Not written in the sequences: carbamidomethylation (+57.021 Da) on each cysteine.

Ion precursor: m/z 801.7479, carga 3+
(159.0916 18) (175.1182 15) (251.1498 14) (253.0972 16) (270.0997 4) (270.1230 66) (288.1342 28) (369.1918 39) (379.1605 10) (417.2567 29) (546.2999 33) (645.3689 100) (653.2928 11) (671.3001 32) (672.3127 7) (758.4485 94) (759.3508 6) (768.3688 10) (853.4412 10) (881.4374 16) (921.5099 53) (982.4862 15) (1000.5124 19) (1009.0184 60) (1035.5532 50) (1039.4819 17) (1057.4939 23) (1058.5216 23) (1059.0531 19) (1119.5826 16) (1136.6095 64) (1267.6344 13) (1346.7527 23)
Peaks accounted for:
* 175.1182 = y1 +R
* 417.2567 = y2 +K(gg)
* 546.2999 = y3 +E
* 645.3689 = y4 +V
* 758.4485 = y5 +I
* 921.5099 = y6 +Y
* 1035.5532 = y7 +N
* 1136.6095 = y8 +T
* 1346.7527 = y10 +PI
* 1009.0184 = y17^2
* 288.1342 = b2 +WT
* 1057.4939 = b10
* 1267.6344 = b12 +PI
* 1119.5826 = y8-NH3
* 1000.5124 = y17-NH3^2
* 270.1230 = b2-H2O
* 369.1918 = b3-H2O
* 1039.4819 = b10-H2O
* 379.1605 = internal-TNY
* 159.0916 = imm. W
Suggested sequence: WTVPEKDGGSPITNYIVEK(gg)R
Confidence: confident
Calculated mass: 2402.2230 Da | Mass error: -0.5 ppm | Share of listed intensity explained: 81% | Bond coverage: 11 of 19 | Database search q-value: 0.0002 | Neutral mass: 2402.222 Da

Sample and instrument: The origin of the sample is Mus musculus. Tibialis anterior muscles pooled per group (3-6 mice), proteins extracted and trypsin digested, diGly (K-ε-GG) peptides enriched with the PTMScan Ubiquitin Remnant Motif kit, LC-MS/MS on Orbitrap Fusion Lumos. Experimental condition: material: tibialis anterior muscle (pooled); extract: diGly (K-ε-GG) ubiquitin remnant peptide enrichment. The digest was prepared with trypsin. Acquisition: HCD on Orbitrap Fusion Lumos.